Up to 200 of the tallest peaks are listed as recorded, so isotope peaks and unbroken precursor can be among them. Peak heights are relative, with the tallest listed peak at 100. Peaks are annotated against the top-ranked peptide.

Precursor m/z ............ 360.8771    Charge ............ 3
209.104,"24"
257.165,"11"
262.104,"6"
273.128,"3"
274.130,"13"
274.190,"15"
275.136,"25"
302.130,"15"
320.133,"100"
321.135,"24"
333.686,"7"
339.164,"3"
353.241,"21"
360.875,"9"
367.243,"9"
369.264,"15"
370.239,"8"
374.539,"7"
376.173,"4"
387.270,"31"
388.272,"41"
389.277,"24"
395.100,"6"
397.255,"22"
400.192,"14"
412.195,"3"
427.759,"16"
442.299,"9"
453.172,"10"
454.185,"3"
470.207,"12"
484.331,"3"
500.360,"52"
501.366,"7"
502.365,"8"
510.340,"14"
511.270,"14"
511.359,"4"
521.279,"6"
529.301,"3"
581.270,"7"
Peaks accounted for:
- 274.190: y2+ +VR
- 387.270: y3+ +I
- 500.360: y4+ +L
- 209.104: b2+ +HA
- 453.172: b4+ +ED
- 581.270: b5+ +K
- 257.165: y2-NH3+
- 369.264: y3-H2O+
- 370.239: y3-NH3+
- 427.759: y7-H2O++
- 320.133: b3-H2O+
- 339.164: b6-NH3++
- 321.135: b3-H2O+ M+1
- 501.366: y4+ M+1
Putative IDs: {"HAEDKLIVR": "99%"}
Organism: Ovis aries | Precursor neutral mass: 1079.609 Da | Residues the ladder does not order: H1-A2, E3-D4, V8-R9

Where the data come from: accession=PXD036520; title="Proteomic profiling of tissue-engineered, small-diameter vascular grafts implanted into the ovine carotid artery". Species sampled: Ovis aries. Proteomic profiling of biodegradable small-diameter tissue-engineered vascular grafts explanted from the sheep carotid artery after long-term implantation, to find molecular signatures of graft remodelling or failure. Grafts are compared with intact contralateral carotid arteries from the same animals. Tissue homogenised in T-PER with protease inhibitors, acetone precipitation, urea, DTT/iodoacetamide, trypsin digestion, stage-tip desalting; label-free shotgun UHPLC-MS/MS on timsTOF Pro. Digestion of the proteins employed trypsin. Which instrument? timsTOF Pro.